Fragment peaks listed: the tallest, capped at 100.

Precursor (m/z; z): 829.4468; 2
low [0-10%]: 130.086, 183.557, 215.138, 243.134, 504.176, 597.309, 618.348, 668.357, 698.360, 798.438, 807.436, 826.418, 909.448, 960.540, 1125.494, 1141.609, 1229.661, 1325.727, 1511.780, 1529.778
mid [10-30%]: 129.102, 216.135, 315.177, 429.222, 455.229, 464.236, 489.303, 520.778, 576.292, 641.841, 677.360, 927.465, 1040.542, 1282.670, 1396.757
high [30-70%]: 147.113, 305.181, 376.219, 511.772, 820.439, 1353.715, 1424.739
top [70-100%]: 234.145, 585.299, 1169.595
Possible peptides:
#1 TGRNPATGATIEIAASK (confidence 0.99)
Modified residues: none; Chemical formula: C69H120N22O25; Error: -0.3 ppm; Matched intensity: 96%; Bonds covered: 12 of 16; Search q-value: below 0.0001; Protein match: DNA-binding protein HU (CCNA_02416, A0A0H3CAE3); Protein positions: 60-76; Observed mass: 1656.879 Da; Order not fixed by the main ion series: T1-R3, P5-A6, G8-A9
Explained peaks: y1 = 147.113; y2 = 234.145; y3 = 305.181; y4 = 376.219; y5 = 489.303; y6 = 618.348; y10 = 960.540; y13 = 1229.661; b3 = 315.177; b4 = 429.222; b6 = 597.309; b7 = 698.360; b9 = 826.418; b10 = 927.465; b10^2 = 464.236; b11 = 1040.542; b11^2 = 520.778; b12 = 1169.595; b12^2 = 585.299; b13 = 1282.670; b13^2 = 641.841; b14 = 1353.715; b14^2 = 677.360; b15 = 1424.739; b16 = 1511.780; y1-18 = 129.102; y1-17 = 130.086; y2-18 = 216.135; b10-18 = 909.448; b10-18^2 = 455.229; b11-18^2 = 511.772; b12-18^2 = 576.292; b14-18^2 = 668.357; a14 = 1325.727; a15 = 1396.757; prec-18^2 = 820.439; internal-TI = 215.138; internal-IE = 243.134

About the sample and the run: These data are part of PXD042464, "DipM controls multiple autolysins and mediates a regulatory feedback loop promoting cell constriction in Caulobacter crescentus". This sample is of Caulobacter vibrioides origin. Conditions of this sample: strain: NA1000 derivative; material: cells; extract: anti-FLAG co-immunoprecipitation after formaldehyde crosslinking. Cleaved with trypsin. Spectra from Q Exactive Plus, fragmentation method HCD.